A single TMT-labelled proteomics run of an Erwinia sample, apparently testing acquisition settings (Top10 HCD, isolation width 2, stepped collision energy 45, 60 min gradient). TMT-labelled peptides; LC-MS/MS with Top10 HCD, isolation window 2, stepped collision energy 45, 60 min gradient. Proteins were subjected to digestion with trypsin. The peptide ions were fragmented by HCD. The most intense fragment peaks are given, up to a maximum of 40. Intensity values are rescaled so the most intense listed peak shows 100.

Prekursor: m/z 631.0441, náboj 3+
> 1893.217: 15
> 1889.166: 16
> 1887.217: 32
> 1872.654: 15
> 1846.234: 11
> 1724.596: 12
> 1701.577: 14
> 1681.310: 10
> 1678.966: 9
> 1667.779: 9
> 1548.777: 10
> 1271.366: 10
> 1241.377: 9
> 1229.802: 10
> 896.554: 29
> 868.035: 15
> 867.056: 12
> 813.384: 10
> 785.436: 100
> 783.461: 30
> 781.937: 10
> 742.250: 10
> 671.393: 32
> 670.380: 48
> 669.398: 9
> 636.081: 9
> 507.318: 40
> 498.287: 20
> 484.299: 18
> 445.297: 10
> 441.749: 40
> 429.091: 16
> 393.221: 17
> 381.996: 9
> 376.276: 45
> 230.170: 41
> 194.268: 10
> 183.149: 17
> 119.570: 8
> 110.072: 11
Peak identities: 785.436 is b5, 670.380 is y3, 376.276 is y1, 230.170 is intact tag, 507.318 is y2, 671.393 is b4, 783.461 is y4, 896.554 is y5
Ranked matches:
#1 (tmt)-QIAENPILLYMK(tmt) (prob. 99%)
Modified residues: a TMT 6/10/11-plex tag on the N-terminus and a TMT 6/10/11-plex tag on K12 | Share of listed intensity explained: 46% | Bond coverage: 7 of 11 | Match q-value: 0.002 | Residues the ladder does not order: Q1-E4, P6-I7